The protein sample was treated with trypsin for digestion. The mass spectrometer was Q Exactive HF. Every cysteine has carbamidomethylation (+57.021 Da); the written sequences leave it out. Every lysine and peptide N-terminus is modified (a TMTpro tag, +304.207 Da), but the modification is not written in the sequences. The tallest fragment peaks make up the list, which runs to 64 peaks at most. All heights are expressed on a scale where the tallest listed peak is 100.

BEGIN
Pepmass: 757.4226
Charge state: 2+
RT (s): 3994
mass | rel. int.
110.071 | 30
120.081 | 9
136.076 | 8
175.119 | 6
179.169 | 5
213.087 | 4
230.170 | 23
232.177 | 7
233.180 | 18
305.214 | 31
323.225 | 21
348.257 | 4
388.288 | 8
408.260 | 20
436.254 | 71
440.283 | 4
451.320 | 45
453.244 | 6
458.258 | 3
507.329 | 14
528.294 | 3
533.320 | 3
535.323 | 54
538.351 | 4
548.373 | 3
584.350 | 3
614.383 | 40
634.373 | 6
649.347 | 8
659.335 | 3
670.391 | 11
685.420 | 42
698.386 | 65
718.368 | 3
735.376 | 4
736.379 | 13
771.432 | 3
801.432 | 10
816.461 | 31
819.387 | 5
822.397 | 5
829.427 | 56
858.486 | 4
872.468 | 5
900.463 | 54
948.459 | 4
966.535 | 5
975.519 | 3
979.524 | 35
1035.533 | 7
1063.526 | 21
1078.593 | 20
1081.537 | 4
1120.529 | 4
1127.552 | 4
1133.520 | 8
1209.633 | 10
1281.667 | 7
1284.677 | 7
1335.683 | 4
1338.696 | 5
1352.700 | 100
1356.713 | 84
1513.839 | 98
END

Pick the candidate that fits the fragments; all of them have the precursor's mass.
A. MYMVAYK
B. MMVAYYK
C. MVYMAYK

C, that is, MVYMAYK. Matched b and y ions by option: 8 for A, 6 for B and 12 for C.

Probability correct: 0.99
Annotation:
* 136.076 = immonium Y
* 305.214 = tag ion
* 408.260 = a1+
* 436.254 = b1+
* 451.320 = y1+
* 507.329 = a2+
* 535.323 = b2+
* 614.383 = y2+
* 670.391 = a3+
* 685.420 = y3+
* 698.386 = b3+
* 801.432 = a4+
* 816.461 = y4+
* 829.427 = b4+
* 872.468 = a5+
* 900.463 = b5+
* 979.524 = y5+
* 1035.533 = a6+
* 1063.526 = b6+
* 1078.593 = y6+
* 1513.839 = prec+